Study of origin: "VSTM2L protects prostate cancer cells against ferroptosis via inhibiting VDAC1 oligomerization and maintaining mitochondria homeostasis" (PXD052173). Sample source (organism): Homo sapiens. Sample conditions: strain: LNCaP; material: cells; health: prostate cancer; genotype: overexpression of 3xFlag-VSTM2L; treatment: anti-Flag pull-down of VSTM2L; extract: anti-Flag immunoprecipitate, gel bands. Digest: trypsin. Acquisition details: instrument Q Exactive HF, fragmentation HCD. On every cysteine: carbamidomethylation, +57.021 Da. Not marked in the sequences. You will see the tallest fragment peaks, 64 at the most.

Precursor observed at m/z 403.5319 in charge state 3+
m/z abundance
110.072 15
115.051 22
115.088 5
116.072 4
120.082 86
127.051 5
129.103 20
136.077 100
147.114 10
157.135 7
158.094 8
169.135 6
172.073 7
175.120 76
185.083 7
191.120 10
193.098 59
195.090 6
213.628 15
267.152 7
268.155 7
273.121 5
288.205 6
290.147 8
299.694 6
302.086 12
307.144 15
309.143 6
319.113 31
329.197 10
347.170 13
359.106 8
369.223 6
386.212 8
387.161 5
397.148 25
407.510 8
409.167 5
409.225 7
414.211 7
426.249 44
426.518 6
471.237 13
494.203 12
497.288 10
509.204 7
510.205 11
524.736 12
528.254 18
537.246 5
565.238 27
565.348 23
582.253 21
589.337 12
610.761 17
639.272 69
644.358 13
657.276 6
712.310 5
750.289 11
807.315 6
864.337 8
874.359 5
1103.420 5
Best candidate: HGSDPAFAPGPR
Reliability: very strong, 99%
Elemental formula: C53H77N17O16 | Calculated monoisotopic mass: 1207.5734 Da | Precursor mass error: +0.4 ppm | Intensity explained: 35% | Backbone bonds with an ion: 8 of 11 | Protein: Protein FAM83H (FAM83H, Q6ZRV2) | Protein positions: 521-532
Interpreted peaks: 175.120 is y1 | 329.197 is y3 | 426.249 is y4 | 213.628 is y4^2 | 497.288 is y5 | 644.358 is y6 | 195.090 is b2 | 397.148 is b4 | 494.203 is b5 | 565.238 is b6 | 712.310 is b7 | 158.094 is y1-NH3 | 409.225 is y4-NH3 | 537.246 is a6 | 110.072 is H immonium | 120.082 is F immonium